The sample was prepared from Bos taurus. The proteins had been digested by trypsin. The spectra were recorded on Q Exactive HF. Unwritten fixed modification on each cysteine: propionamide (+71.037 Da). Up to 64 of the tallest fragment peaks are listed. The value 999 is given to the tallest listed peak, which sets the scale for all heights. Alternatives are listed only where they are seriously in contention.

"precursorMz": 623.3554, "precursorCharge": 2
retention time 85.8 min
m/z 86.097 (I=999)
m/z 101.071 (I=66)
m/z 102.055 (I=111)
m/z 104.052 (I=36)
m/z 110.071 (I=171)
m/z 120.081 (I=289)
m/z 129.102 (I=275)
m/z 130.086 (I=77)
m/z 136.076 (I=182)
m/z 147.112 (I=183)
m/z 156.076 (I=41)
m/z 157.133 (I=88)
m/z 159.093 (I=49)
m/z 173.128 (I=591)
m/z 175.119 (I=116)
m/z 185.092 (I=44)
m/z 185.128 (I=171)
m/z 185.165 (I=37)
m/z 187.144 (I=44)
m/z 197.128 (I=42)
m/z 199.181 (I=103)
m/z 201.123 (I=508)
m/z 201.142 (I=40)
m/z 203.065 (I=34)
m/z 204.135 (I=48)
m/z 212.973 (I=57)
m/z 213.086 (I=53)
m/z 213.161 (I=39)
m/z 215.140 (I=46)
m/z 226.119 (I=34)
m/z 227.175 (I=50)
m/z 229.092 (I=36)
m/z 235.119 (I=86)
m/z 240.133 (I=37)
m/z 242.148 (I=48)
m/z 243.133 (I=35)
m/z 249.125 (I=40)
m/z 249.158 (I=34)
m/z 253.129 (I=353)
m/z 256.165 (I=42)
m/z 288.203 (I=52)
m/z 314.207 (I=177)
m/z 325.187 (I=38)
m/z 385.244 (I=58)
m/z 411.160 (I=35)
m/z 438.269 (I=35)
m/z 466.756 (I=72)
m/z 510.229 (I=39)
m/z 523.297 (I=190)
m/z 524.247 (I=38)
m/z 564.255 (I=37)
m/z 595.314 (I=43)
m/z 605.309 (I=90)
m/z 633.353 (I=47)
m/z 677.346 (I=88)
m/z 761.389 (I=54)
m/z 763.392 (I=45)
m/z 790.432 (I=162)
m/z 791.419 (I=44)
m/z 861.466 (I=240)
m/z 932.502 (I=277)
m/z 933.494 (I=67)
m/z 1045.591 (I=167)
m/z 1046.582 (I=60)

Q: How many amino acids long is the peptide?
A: Residues: 12.

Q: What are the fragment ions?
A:
- imm. L/I, 86.097
- imm. E, 102.055
- y1-H2O, 129.102
- y1-NH3, 130.086
- y1, 147.112
- int LA-CO, 157.133
- a2, 173.128
- int LA, 185.128
- int IL-CO, 199.181
- b2, 201.123
- int IL, 227.175
- int LAA, 256.165
- b3, 314.207
- b4, 385.244
- b5-H2O, 438.269
- y9(2+), 466.756
- y10(2+), 523.297
- y6, 677.346
- y7, 790.432
- y8, 861.466
- y9, 932.502
- y10, 1045.591

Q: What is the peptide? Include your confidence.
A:
#1 SILAAIDEASKK, probability 99%

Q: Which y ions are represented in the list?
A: y1, y6, y7, y8, y9 and y10.

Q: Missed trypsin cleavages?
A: Count: 1. Location: after K11.

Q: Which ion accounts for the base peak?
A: m/z 86.097 is assigned as imm. L/I, that is, the immonium ion of leucine or isoleucine.